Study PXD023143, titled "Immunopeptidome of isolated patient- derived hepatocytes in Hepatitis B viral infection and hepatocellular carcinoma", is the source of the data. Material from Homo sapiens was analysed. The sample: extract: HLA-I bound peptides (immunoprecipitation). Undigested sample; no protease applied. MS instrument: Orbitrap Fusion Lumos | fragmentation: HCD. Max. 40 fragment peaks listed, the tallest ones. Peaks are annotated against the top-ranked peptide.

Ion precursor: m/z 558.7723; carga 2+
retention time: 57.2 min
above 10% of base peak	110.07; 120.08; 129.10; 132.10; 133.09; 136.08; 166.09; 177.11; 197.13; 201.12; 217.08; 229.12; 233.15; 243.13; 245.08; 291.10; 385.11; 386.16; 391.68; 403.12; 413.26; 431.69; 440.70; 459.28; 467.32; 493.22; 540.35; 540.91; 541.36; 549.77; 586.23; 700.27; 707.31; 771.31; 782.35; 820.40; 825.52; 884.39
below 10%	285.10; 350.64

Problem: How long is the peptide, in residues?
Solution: Number of residues: 10.

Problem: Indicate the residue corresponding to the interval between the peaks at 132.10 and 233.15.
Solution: The gap amounts to 101.05; the matching residue is threonine (T) at residue mass 101.05.

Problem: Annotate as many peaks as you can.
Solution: 771.31: b_7, 233.15: y_2, 884.39: b_8, 700.27: b_6, 386.16: b_7^2, 132.10: y_1, 493.22: b_9^2, 820.40: b_8-CH4SO, 707.31: b_7-CH4SO, 549.77: precursor-H2O^2, 586.23: b_5, 110.07: immonium H, 350.64: b_6^2, 285.10: b_2

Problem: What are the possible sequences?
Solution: M(ox)HDSVNALTL - very strong

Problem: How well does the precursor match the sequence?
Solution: Theory gives m/z 558.7713; the error is then +1.7 ppm.

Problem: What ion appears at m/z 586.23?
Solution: mz=586.23; ion=b_5; description=the first 5 residues (MHDSV), charge 1+

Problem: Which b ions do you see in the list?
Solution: b2, b5, b6, b7, b8 and b9.